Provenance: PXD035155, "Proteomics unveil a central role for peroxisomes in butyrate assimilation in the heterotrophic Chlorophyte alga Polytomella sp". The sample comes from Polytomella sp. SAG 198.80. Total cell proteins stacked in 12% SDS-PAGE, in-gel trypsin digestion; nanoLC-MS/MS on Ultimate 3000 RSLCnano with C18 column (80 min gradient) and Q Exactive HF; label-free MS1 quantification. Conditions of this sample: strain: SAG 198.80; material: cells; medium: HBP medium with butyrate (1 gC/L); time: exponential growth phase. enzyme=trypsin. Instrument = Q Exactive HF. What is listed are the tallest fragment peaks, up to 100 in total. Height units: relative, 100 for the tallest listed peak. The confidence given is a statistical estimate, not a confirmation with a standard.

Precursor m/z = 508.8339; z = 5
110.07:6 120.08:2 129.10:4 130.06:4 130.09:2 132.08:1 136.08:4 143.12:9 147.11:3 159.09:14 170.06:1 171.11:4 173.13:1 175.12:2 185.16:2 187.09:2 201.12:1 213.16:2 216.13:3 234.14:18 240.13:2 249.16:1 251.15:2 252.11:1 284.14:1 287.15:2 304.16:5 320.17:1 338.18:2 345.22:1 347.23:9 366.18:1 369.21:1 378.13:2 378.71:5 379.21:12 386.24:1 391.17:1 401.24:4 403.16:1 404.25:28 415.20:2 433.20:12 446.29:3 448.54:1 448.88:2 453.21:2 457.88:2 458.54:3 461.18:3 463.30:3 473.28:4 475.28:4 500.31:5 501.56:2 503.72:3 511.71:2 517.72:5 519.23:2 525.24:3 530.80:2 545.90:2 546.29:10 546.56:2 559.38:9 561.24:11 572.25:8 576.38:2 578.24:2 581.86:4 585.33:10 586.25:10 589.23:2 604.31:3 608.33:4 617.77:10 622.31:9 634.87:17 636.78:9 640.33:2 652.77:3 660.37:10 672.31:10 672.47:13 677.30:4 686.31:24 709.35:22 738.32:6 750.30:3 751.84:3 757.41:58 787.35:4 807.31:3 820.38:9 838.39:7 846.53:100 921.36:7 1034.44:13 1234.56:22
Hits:
1) VTHNGLC[+57.0215]HSDLHMAFDDWGISK: almost certain, 99%
Modified residues: carbamidomethylation on C7; Elemental formula: C110H162N32O34S2; Precursor error: -1.6 ppm; Intensity explained: 27%; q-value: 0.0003; Precursor neutral mass: 2539.133 Da; Residues whose order the peaks leave open: V1-T2, N4-S9, D16-W18
Assigned peaks:
147.11 → y1+
234.14 → y2+
347.23 → y3+
404.25 → y4+
820.38 → y7+
201.12 → b2+
338.18 → b3+
503.72 → b9++
561.24 → b10++
1234.56 → b11+
686.31 → b12++
457.88 → b12+++
501.56 → b13+++
787.35 → b14++
525.24 → b14+++
129.10 → y1-H2O+
130.09 → y1-NH3+
216.13 → y2-H2O+
386.24 → y4-H2O+
287.15 → y5-NH3++
320.17 → b3-H2O+
677.30 → b12-H2O++
173.13 → a2+
366.18 → DLH internal
378.13 → FDD internal
453.21 → HSDL internal
110.07 → imm. H
120.08 → imm. F
159.09 → imm. W
Likely also present: IVLHLKEDQLEYLEER/4 at m/z 507.52, with y1+ 175.12, b2+ 213.16, y2+ 304.16, y3+ 433.20, b4+ 463.30, y5+ 709.35, y6+ 838.39